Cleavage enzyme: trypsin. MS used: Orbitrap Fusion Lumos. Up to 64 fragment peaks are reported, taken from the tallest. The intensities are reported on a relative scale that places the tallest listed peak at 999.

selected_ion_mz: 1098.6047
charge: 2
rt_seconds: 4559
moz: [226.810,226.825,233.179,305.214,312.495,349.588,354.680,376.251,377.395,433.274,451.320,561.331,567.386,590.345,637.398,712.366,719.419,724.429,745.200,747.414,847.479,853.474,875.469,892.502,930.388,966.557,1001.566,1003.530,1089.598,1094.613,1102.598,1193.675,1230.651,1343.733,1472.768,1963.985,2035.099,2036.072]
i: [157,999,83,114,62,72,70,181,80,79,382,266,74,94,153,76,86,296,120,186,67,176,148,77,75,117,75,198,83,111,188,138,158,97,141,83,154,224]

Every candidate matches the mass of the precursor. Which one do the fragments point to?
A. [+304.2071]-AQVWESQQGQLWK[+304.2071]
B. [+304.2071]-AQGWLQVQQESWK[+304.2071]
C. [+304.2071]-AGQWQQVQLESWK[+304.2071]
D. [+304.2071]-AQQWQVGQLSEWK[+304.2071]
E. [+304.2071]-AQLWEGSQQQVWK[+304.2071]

Answer: C, [+304.2071]-AGQWQQVQLESWK[+304.2071].

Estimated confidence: 99%
Annotated peaks:
ion	m/z
whole tag	305.214
b1	376.251
b2	433.274
y1	451.320
b3	561.331
y2	637.398
a4	719.419
y3	724.429
b4	747.414
a5	847.479
y4	853.474
b5	875.469
y5	966.557
b6	1003.530
prec-H2O^2	1089.598
y6	1094.613
b7	1102.598
y7	1193.675
b8	1230.651
b9	1343.733
b10	1472.768